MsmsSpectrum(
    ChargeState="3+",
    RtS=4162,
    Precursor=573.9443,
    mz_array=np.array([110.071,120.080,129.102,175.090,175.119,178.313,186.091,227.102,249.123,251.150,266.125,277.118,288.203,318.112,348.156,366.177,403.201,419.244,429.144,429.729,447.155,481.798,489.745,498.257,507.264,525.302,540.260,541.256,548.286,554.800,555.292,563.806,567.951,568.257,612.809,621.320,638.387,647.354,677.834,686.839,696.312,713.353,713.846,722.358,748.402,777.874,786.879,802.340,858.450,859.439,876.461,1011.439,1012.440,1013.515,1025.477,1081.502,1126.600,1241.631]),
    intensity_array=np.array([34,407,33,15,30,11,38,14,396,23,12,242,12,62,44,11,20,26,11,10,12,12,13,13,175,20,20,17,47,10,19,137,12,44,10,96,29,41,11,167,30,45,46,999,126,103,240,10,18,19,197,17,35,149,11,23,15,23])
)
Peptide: FEAMDIHQTVEMLR (very high, 99%)
Molecular formula: C74H118N20O23S2
Monoisotopic mass: 1718.8120 Da
Error: -0.5 ppm
Intensity explained: 90%
Cleavages seen: 13 of 13
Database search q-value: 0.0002
Precursor neutral mass: 1718.811 Da
Peak annotations: 722.358 y12^2+, 120.080 F immonium, 249.123 a2, 277.118 b2, 786.879 y13^2+, 876.461 y7, 507.264 y8^2+, 686.839 y11^2+, 1013.515 y8, 563.806 y9^2+, 748.402 y6, 777.874 y13-18^2+, 621.320 y10^2+, 318.112 internal AMD, 548.286 y4, 713.846 y12-17^2+, 713.353 y12-18^2+, 348.156 b3, 647.354 y5, 110.071 H immonium, 175.119 y1, 419.244 y3, 1241.631 y10, 251.150 internal IH, 859.439 y7-17, 555.292 y9-17^2+, 858.450 y7-18, 1126.600 y9, 498.257 y8-18^2+, 447.155 internal EAMD, 288.203 y2, 266.125 internal HQ, 366.177 internal DIH, 677.834 y11-18^2+, 612.809 y10-17^2+, 554.800 y9-18^2+, 429.729 y7-18^2+

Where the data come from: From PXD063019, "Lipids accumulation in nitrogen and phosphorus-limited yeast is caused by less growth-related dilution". Species in the dataset: Yarrowia lipolytica and Rhodotorula toruloides. Conditions of this sample: strain: IFO0880; material: cells; method: label-free data-dependent acquisition, Orbitrap Fusion Lumos. enzyme=trypsin. Which fragmentation method? HCD.